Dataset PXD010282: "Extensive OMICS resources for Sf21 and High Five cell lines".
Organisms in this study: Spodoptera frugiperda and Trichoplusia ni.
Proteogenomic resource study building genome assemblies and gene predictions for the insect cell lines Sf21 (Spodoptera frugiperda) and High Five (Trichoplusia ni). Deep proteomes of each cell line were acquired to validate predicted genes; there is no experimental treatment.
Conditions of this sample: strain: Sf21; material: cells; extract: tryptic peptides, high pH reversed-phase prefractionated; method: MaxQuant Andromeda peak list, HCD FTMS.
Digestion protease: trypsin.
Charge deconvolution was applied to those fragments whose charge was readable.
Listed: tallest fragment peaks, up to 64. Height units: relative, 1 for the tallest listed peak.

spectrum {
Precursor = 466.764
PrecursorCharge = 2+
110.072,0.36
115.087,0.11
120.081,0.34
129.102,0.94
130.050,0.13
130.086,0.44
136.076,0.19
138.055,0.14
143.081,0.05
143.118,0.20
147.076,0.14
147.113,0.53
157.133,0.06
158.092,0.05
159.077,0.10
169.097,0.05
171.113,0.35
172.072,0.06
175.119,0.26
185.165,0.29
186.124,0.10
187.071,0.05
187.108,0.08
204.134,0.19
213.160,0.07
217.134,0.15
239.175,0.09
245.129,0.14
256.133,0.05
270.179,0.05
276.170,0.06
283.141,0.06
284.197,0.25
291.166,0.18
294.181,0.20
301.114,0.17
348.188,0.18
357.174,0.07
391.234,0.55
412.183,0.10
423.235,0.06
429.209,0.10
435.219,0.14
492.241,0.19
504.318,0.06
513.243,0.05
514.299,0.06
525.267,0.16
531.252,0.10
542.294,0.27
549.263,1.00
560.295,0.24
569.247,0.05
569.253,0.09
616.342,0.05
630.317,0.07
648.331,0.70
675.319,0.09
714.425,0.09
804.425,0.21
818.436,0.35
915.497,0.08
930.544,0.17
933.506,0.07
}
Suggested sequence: KGNELPFK - confident, 98%
Calculated mass: 931.5127 Da; Matched intensity: 37%; Bonds covered: 6 of 7; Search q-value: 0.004; Precursor neutral mass: 931.513 Da
Peak identities: 120.081 [imm F] | 129.102 [y(1)-H2O] | 130.086 [y(1)-NH3] | 147.113 [y(1)] | 169.097 [b(2)-NH3] | 186.124 [b(2)] | 276.170 [y(2)-H2O] | 283.141 [b(3)-NH3] | 294.181 [y(2)] | 301.114 [GNE internal] | 357.174 [NEL internal] | 391.234 [y(3)] | 412.183 [b(4)-NH3] | 429.209 [b(4)] | 504.318 [y(4)] | 514.299 [a(5)] | 525.267 [b(5)-NH3] | 542.294 [b(5)] | 804.425 [y(7)]
Probable co-eluting peptide: IGIVGGSGSGK [z=2] - 171.113 [b(2)] | 204.134 [y(2)] | 284.197 [b(3)] | 291.166 [y(3)] | 348.188 [y(4)] | 435.219 [y(5)] | 492.241 [y(6)] | 549.263 [y(7)] | 648.331 [y(8)] | 818.436 [y(10)]